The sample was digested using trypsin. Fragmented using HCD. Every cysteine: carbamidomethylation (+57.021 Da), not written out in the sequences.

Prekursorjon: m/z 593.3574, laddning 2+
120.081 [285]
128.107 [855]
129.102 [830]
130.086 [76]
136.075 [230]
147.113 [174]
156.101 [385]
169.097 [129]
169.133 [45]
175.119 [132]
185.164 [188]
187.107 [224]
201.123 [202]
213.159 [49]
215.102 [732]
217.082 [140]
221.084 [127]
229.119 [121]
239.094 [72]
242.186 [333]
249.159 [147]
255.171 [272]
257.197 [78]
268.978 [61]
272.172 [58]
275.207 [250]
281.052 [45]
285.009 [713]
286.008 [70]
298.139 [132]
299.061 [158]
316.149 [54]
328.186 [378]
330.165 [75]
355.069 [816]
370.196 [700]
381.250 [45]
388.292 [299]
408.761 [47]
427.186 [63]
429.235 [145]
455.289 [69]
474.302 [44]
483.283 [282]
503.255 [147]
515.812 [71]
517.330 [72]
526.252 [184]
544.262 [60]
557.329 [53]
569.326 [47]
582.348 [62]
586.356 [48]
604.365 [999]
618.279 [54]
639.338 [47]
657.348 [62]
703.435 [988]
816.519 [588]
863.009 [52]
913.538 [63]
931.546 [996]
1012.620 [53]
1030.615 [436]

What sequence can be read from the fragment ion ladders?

Precursor (2+) at m/z 593.3574: neutral mass 1184.700 Da.

Series: y; read from: C-terminus; start: water plus a proton (19.018):
y1 147.113: +128.095 = K
y2 275.207: +128.094 = K
y3 388.292: +113.085 = L/I
y4 517.330: +129.038 = E
y5 604.365: +87.035 = S
y6 703.435: +99.070 = V
y7 816.519: +113.084 = L/I
y8 931.546: +115.027 = D
y9 1030.615: +99.069 = V
What remains between the final y ion and the whole peptide (MH+)? 155.09 = L/I with the terminal +42.01

b series | from N-terminus | start H+ (1.007):
b1 156.101: +155.094 = L/I with the terminal +42.01
b2 255.171: +99.070 = V
b3 370.196: +115.025 = D
b4 483.283: +113.087 = L/I
b5 582.348: +99.065 = V

So the match is [+42.0106]-IVDLVSELKK, and its mass works out to 1184.702 Da. The masses do not tell L from I, so that choice is not read from the ladders.

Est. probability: 99%
Assigned peaks: y1 at 147.11, y2 at 275.21, y3 at 388.29, y4 at 517.33, y5 at 604.37, y6 at 703.44, y7 at 816.52, y7^2 at 408.76, y8 at 931.55, y9 at 1030.62, y9^2 at 515.81, b1 at 156.10, b2 at 255.17, b3 at 370.20, b4 at 483.28, b5 at 582.35, y1-H2O at 129.10, y1-NH3 at 130.09, y2-H2O at 257.20, y5-H2O at 586.36, y8-H2O at 913.54, a1 at 128.11, a4 at 455.29, int VS-H2O at 169.10, int LV-CO at 185.16, int VS at 187.11, int DL-CO at 201.12, int LV at 213.16, int VD at 215.10, int SE at 217.08, int DL at 229.12, int LK at 242.19, int VSE-H2O at 298.14, int VSE at 316.15, int VDL at 328.19, int SEL at 330.17, int LVSE at 429.24